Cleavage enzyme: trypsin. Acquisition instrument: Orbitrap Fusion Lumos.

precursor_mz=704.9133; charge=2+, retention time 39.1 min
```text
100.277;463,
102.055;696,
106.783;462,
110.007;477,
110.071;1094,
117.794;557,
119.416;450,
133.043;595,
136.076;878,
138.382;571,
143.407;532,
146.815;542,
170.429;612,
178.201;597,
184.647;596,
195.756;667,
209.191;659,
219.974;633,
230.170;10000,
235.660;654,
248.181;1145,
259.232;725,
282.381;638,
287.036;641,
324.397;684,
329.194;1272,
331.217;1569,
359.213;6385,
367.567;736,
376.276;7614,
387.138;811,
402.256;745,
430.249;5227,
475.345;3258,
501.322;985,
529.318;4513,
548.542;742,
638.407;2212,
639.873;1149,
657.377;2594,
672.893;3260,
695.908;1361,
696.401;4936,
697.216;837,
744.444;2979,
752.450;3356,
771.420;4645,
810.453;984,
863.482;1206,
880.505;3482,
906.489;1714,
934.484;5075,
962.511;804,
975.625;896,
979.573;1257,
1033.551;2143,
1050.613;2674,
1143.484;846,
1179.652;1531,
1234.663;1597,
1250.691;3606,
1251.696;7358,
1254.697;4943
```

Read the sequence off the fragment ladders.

The precursor sits at m/z 704.9133 with charge 2+, so the neutral mass is 1407.812 Da.

Here is the y series, read from the C-terminus and starting from water plus a proton (19.018):
y1 376.276: +357.258 = K(+229.16)
y2 475.345: +99.069 = V
y3 638.407: +163.062 = Y
y4 752.450: +114.043 = N
y5 880.505: +128.055 = Q
y6 979.573: +99.068 = V
y7 1050.613: +71.040 = A
What remains between the final y ion and the whole peptide (MH+)? 358.21 = E with the terminal +229.16

b ions read from the N-terminal end; the starting point is a proton (1.007):
b1 359.213: +358.206 = E with the terminal +229.16
b2 430.249: +71.036 = A
b3 529.318: +99.069 = V
b4 657.377: +128.059 = Q
b5 771.420: +114.043 = N
b6 934.484: +163.064 = Y
b7 1033.551: +99.067 = V
From the last b ion to the whole peptide (MH+, less water): 357.26 = K(+229.16)

This spectrum was matched to [TMT6plex]-EAVQNYVK[TMT6plex], which has a computed mass of 1407.813 Da.

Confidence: 99%
Peaks accounted for: imm E = 102.055, imm Y = 136.076, whole tag = 230.170, a1 = 331.217, b1 = 359.213, y1 = 376.276, a2 = 402.256, b2 = 430.249, y2 = 475.345, a3 = 501.322, b3 = 529.318, y3 = 638.407, b4 = 657.377, precursor-H2O++ = 695.908, precursor-NH3++ = 696.401, y4 = 752.450, b5 = 771.420, y5-NH3 = 863.482, y5 = 880.505, a6 = 906.489, b6 = 934.484, y6 = 979.573, b7 = 1033.551, y7 = 1050.613